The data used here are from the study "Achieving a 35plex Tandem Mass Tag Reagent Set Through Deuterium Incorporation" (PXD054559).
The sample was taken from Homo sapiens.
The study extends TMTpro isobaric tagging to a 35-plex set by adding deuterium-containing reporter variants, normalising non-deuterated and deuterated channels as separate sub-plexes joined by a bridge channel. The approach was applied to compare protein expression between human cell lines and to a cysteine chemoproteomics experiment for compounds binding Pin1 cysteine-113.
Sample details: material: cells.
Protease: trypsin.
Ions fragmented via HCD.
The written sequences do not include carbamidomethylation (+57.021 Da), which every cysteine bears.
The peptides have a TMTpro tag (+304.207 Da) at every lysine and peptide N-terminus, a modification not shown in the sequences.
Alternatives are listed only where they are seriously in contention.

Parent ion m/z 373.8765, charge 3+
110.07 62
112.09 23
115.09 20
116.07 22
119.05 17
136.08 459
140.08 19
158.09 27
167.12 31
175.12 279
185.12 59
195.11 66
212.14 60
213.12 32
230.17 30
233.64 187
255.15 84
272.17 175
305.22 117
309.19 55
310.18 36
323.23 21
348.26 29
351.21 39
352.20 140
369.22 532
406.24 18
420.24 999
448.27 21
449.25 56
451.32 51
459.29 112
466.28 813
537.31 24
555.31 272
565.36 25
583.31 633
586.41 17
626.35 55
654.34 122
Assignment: DYAPPPR
Certainty: secure, 99%
Modified residues: only the fixed ones; Molecular formula: C45[13C]7H79N11[15N]2O14; Intensity explained: 89%; Order not fixed by the main ion series: none
Annotation: 175.12 (y1), 272.17 (y2), 369.22 (y3), 185.12 (y3^2), 466.28 (y4), 233.64 (y4^2), 537.31 (y5), 420.24 (b1), 583.31 (b2), 654.34 (b3), 158.09 (y1-NH3), 255.15 (y2-NH3), 351.21 (y3-H2O), 352.20 (y3-NH3), 448.27 (y4-H2O), 449.25 (y4-NH3), 555.31 (a2), 626.35 (a3), 167.12 (internal PP-CO), 195.11 (internal PP), 112.09 (imm(R-NH3)), 136.08 (imm(Y)), 305.22 (cleaved tag)